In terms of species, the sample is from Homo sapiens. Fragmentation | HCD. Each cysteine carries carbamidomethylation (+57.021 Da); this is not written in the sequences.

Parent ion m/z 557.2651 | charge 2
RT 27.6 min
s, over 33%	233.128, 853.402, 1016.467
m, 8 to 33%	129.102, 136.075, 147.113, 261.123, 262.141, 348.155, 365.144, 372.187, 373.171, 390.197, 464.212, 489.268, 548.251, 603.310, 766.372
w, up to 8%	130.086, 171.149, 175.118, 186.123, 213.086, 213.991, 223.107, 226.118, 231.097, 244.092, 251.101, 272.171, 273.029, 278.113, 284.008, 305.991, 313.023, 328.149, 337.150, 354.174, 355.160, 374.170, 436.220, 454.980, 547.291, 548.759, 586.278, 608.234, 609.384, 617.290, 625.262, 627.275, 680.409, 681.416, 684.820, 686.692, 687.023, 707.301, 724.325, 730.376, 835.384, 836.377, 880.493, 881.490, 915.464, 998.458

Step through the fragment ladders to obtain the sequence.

Precursor neutral mass is 1112.516 Da (m/z 557.2651, charge state 2+).

The y-ion series, read from the C-terminus, with a start of 19.018 (water plus a proton):
y1 147.113: +128.095 = K
y2 262.141: +115.028 = D
y3 390.197: +128.056 = Q
y4 489.268: +99.071 = V
y5 603.310: +114.042 = N
y6 766.372: +163.062 = Y
y7 853.402: +87.030 = S
y8 1016.467: +163.065 = Y
From the last y ion to the intact peptide (MH+): 97.06 = P

b fragments, read from the N-terminus, starting with one proton (1.007):
b2 261.123: +260.116 = a gap that may be L/I + M(+15.99), or P + Y (this step gives no order)
b3 348.155: +87.032 = S
b5 625.262: +277.107 = a gap that may be N + Y (this step gives no order)
b6 724.325: +99.063 = V
MH+ - H2O - last b ion: 371.19 = a gap, not read here

The peptide in the match is PYSYNVQDK, at 1112.514 Da by calculation.

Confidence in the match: 0.99
Marked peaks: 853.402 [y7]; 233.128 [a2]; 1016.467 [y8]; 261.123 [b2]; 136.075 [imm(Y)]; 766.372 [y6]; 390.197 [y3]; 603.310 [y5]; 373.171 [y3-NH3]; 262.141 [y2]; 129.102 [y1-H2O]; 489.268 [y4]; 348.155 [b3]; 147.113 [y1]; 464.212 [int SYNV]; 365.144 [int SYN]; 372.187 [y3-H2O]; 251.101 [int YS]; 608.234 [b5-NH3]; 223.107 [int YS-CO]; 625.262 [b5]; 835.384 [y7-H2O]; 586.278 [y5-NH3]; 998.458 [y8-H2O]; 707.301 [b6-NH3]; 836.377 [y7-NH3]; 130.086 [y1-NH3]; 724.325 [b6]; 278.113 [int YN]; 244.092 [int QD]